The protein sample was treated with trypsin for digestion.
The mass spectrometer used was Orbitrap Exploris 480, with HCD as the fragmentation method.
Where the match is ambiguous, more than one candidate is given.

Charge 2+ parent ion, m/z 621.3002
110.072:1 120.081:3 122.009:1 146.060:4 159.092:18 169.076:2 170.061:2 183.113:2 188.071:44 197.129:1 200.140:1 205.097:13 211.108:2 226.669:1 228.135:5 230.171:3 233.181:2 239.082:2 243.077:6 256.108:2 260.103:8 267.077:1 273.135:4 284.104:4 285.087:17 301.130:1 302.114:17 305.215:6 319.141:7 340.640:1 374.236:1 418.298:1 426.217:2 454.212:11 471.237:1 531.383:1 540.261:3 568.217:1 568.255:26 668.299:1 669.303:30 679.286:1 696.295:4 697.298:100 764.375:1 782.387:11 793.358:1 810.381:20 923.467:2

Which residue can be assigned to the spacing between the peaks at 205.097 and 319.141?
Here the gap is 114.044, a match for asparagine (N) with its residue mass of 114.043.

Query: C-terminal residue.
It is tryptophan (W).

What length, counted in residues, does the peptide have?
Length: 7 residues.

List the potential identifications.
(tmtpro)-C(mmts)NEIINW
ID confidence: firm

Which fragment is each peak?
159.092 Imm-W | 200.140 internal IN-CO | 205.097 y1 | 228.135 internal IN | 301.130 y2-H2O | 302.114 y2-NH3 | 305.215 intact tag | 319.141 y2 | 426.217 a1 | 454.212 b1 | 540.261 a2 | 568.255 b2 | 669.303 a3 | 679.286 b3-H2O | 697.298 b3 | 782.387 a4 | 793.358 b4-NH3 | 810.381 b4 | 923.467 b5

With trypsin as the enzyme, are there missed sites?
No missed sites.

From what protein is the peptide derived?
Heat shock cognate 71 kDa protein (HSPA8, P11142), residues 574 to 580.